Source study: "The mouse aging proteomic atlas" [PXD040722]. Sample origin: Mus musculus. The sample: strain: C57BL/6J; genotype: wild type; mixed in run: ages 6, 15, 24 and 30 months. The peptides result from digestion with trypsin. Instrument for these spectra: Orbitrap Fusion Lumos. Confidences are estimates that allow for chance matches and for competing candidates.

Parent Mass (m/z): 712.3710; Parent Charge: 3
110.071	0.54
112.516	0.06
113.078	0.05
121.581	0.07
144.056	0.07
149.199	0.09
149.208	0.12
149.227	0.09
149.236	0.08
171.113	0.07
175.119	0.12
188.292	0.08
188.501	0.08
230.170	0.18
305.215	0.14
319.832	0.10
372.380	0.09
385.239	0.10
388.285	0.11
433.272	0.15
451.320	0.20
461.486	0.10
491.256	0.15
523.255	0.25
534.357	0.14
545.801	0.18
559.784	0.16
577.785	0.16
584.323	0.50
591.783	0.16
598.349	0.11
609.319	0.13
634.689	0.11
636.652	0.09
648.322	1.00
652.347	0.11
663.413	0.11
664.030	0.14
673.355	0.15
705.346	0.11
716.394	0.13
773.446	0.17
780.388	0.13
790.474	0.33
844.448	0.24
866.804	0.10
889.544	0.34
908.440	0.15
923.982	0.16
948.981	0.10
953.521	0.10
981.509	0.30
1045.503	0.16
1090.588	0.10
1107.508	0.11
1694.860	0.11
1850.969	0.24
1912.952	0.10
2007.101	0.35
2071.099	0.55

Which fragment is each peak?
451.320 y1, 598.349 y2, 1090.588 y6, 545.801 y6++, 433.272 b1, 780.388 b4, 908.440 b5, 1045.503 b6, 523.255 b6++, 591.783 b7++, 705.346 b9++, 534.357 y2-CH4SO, 790.474 y4-CH4SO, 889.544 y5-CH4SO, 844.448 b5-CH4SO, 981.509 b6-CH4SO, 110.071 immonium H, 305.215 cleaved tag

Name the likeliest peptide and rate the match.
(tmtpro)-QAM(ox)EQHHVQQM(ox)K(tmtpro)
Probability: 0.99
Lower-ranked matches: n/a